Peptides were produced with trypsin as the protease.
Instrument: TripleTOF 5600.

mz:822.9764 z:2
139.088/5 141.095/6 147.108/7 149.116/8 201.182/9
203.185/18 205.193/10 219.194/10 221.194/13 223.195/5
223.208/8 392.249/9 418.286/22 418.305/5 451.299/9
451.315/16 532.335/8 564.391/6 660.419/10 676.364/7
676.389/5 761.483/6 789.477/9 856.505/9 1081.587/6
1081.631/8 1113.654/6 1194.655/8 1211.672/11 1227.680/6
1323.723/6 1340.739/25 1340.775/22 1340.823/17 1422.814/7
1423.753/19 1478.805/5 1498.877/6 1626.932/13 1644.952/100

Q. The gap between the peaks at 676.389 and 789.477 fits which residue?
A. The two peaks differ by 113.088; this matches leucine or isoleucine (L/I), residue mass 113.084.

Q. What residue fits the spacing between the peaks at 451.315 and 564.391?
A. The residue mass of leucine or isoleucine (L/I) is 113.084, which matches the gap of 113.076.

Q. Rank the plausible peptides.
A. [iTRAQ8plex]-LNSGIYELK[iTRAQ8plex] (fairly confident)

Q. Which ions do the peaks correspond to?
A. 451.32 is y1 | 532.34 is b2 | 564.39 is y2 | 676.39 is b4 | 789.48 is b5 | 856.51 is y4 | 1081.59 is b7 | 1113.65 is y7 | 1194.66 is b8 | 1227.68 is y8

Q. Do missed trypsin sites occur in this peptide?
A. No missed sites.

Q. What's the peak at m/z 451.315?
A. m/z 451.315 is labelled y1, which refers to the last residue (K), charge 1+.

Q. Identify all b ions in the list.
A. b2, b4, b5, b7 and b8.